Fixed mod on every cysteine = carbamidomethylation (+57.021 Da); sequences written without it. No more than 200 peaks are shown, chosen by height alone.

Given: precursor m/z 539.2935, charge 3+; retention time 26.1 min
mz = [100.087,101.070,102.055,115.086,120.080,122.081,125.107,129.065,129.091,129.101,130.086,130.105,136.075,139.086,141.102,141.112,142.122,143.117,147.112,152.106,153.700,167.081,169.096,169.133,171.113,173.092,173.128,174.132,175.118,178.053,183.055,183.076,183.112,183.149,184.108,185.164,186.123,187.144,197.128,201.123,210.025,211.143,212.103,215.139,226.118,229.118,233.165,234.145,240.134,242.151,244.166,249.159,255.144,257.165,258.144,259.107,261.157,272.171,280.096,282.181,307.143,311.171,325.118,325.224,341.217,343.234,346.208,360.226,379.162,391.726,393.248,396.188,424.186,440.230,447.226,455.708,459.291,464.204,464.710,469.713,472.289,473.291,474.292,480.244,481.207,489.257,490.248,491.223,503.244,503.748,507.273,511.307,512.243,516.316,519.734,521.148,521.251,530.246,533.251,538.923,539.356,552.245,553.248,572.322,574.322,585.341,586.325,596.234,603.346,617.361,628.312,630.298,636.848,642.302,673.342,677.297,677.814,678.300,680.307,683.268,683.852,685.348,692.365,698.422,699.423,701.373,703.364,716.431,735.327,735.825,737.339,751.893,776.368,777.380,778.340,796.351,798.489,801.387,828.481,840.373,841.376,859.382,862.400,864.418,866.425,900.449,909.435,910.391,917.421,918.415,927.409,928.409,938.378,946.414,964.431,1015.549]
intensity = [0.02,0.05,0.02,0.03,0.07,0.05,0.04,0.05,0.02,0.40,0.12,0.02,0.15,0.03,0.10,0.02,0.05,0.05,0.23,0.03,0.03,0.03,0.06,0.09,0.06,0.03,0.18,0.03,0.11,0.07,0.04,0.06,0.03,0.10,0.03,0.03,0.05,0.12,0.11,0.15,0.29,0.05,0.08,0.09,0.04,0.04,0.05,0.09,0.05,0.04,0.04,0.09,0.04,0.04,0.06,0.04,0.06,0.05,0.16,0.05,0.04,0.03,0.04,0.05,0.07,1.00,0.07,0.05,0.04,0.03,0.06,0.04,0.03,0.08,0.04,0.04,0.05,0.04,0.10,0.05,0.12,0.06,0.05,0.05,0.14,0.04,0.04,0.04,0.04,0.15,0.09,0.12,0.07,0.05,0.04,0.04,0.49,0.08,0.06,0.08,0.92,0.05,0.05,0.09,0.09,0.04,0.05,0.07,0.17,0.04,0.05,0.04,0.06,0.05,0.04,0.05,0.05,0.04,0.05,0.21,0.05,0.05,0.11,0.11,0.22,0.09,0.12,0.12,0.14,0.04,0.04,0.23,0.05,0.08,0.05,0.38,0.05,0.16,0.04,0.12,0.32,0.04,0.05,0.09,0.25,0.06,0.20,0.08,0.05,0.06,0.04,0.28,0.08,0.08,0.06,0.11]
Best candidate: LTEEKNNAIQQISK
How sure: very strong
Chemical formula: C68H118N20O25 | Monoisotopic mass: 1614.8577 Da | Share of listed intensity explained: 18% | Bond coverage: 9 of 13 | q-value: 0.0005 | Taxon: Pisum sativum | Residues whose order the peaks leave open: N6-A8, Q10-I12
Assignments:
| m/z | ion |
|---|---|
| 101.070 | imm. Q |
| 102.055 | imm. E |
| 129.101 | y1-H2O |
| 130.086 | y1-NH3 |
| 130.105 | y1-H2O isotope |
| 147.112 | y1 |
| 187.144 | a2 |
| 197.128 | b2-H2O |
| 215.139 | b2 |
| 234.145 | y2 |
| 507.273 | b9++ |
| 572.322 | y10++ |
| 585.341 | y5-H2O |
| 586.325 | y5-NH3 |
| 603.346 | y5 |
| 636.848 | y11++ |
| 692.365 | y12-H2O++ |
| 698.422 | y6-H2O |
| 701.373 | y12++ |
| 716.431 | y6 |
| 751.893 | y13++ |
| 900.449 | b8 |
| 1015.549 | y9 |

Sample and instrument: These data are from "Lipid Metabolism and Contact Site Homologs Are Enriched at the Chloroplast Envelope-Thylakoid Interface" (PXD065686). The origin of the sample is Lathyrus oleraceus. Experimental condition: material: chloroplast membrane fraction; extract: sucrose gradient membrane fraction, in-gel tryptic digest. Enzymatic digestion was performed using trypsin. Instrument for these spectra: Orbitrap Eclipse.